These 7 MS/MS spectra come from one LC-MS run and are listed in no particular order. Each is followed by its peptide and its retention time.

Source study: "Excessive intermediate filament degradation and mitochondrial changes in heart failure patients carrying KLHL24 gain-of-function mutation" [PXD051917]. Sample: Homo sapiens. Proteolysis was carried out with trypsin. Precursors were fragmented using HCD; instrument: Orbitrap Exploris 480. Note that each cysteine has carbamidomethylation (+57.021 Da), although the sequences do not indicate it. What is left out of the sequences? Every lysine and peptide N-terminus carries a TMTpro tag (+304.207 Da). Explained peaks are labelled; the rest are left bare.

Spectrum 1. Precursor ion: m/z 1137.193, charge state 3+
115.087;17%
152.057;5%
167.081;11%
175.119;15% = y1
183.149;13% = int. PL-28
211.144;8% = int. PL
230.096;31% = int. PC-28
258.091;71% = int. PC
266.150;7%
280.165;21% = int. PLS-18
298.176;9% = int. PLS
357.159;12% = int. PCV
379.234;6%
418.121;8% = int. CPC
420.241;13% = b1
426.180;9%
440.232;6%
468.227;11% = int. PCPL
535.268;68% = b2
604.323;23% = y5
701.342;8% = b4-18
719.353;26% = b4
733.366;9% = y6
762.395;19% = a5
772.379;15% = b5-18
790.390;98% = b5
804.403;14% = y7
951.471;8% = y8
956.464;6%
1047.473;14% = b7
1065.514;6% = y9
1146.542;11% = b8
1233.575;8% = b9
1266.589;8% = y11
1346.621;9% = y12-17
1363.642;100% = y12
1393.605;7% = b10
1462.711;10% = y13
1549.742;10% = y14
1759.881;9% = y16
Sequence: DDPSAPCVSCPCPLSVPSNNFAEGCVLR (secure, 99%)
Retention time: 105.1 min

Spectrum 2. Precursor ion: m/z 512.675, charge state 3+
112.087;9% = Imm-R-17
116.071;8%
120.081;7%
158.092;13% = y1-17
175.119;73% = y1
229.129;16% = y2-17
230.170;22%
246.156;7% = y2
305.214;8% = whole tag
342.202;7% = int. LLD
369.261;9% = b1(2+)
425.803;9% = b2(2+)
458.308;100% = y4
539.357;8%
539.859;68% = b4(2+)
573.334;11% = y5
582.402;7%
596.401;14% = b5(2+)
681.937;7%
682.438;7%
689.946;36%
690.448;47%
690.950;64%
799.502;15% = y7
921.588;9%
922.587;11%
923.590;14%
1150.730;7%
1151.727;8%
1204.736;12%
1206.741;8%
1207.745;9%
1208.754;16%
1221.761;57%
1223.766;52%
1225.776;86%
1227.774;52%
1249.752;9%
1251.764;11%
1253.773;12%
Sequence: KLLDIVAR (secure, 99%)
Retention time: 98.0 min

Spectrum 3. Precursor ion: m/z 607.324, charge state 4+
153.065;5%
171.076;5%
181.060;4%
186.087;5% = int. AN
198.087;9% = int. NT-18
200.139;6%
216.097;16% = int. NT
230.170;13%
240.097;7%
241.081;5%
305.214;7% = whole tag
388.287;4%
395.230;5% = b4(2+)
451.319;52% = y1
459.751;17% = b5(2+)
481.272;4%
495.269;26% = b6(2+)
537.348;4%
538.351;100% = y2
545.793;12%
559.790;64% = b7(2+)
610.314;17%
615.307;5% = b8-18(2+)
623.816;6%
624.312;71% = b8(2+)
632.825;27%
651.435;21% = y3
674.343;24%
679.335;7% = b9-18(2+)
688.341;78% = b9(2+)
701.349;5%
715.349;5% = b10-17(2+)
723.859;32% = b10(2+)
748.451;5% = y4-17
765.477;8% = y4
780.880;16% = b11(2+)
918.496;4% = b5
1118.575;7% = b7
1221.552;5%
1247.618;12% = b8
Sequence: RQAEEAEEQANTNLSK (secure, 99%)
Retention time: 65.0 min

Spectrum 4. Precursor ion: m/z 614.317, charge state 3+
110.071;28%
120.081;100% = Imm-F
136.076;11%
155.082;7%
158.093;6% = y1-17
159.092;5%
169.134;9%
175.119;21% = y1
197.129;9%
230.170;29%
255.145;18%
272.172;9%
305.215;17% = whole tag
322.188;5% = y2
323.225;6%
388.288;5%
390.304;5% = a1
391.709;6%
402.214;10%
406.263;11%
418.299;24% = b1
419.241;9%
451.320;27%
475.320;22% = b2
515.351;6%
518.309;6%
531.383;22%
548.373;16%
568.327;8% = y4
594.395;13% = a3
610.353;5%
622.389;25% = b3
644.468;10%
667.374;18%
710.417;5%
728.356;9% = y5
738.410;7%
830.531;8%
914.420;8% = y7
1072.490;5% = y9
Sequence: LGFFGTGECFVFR (secure, 99%)
Retention time: 130.5 min

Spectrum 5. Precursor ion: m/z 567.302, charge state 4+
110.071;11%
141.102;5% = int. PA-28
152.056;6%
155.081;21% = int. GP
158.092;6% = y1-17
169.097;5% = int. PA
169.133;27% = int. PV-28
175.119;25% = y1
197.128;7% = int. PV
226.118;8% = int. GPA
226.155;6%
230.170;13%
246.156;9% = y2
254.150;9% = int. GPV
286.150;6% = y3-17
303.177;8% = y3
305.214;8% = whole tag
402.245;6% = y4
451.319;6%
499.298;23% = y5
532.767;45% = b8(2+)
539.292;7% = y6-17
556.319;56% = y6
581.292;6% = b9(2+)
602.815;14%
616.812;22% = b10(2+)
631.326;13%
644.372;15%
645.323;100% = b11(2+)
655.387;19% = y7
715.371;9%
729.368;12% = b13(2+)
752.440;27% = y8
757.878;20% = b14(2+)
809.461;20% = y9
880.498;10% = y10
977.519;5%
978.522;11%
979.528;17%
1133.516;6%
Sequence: SGDRGETGPAGPAGPVGPVGAR (secure, 99%)
Retention time: 63.3 min

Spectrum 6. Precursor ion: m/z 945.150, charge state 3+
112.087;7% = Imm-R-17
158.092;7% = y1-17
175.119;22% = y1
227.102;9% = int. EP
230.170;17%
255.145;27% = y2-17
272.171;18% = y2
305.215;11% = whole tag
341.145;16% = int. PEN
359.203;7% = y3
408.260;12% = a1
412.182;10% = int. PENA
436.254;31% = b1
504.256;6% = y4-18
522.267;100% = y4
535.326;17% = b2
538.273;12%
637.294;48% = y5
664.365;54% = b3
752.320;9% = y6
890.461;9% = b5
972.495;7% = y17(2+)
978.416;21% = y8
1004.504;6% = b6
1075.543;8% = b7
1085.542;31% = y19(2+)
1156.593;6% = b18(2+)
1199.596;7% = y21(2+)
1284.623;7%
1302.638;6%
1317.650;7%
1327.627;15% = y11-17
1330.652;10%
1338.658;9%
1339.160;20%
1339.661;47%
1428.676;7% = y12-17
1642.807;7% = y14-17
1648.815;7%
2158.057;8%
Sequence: MVEPENAVTITPLRPEDDYSPR (secure, 99%)
Retention time: 98.5 min

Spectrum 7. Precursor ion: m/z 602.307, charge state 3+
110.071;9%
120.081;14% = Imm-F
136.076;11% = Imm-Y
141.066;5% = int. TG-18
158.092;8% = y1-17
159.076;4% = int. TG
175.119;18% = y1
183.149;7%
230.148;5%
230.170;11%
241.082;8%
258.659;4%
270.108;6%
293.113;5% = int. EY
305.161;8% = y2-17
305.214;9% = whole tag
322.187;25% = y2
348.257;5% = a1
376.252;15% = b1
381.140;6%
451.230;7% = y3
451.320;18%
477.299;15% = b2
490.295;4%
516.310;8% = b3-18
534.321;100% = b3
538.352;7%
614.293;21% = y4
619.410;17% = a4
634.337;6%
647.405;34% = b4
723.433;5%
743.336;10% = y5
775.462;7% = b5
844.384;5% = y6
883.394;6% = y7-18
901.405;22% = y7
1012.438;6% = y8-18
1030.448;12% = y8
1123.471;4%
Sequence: ATGLQEGTEYEFR (secure, 99%)
Retention time: 81.8 min